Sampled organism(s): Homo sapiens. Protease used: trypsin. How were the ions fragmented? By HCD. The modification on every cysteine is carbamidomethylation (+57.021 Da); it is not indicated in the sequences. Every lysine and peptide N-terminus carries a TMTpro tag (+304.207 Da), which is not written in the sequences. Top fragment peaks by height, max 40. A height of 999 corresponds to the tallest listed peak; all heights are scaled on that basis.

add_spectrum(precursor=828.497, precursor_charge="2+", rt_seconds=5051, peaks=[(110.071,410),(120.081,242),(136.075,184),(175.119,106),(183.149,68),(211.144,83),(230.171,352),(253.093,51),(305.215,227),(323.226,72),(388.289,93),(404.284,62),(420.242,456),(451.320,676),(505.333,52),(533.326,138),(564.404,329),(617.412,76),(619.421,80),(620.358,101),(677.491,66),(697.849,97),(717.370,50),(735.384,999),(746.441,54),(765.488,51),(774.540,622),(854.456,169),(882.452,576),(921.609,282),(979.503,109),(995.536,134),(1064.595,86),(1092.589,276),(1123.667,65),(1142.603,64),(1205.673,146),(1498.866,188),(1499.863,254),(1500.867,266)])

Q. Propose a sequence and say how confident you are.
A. DLSDFPLIK (prob. 0.99)

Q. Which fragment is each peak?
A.
  120.08 imm F
  183.15 int(PL-CO)
  211.14 int(PL)
  305.22 cleaved tag
  420.24 b1
  451.32 y1
  505.33 a2
  533.33 b2
  564.40 y2
  620.36 b3
  677.49 y3
  717.37 b4-H2O
  735.38 b4
  774.54 y4
  854.46 a5
  882.45 b5
  921.61 y5
  979.50 b6
  1064.60 a7
  1092.59 b7
  1123.67 y7
  1205.67 b8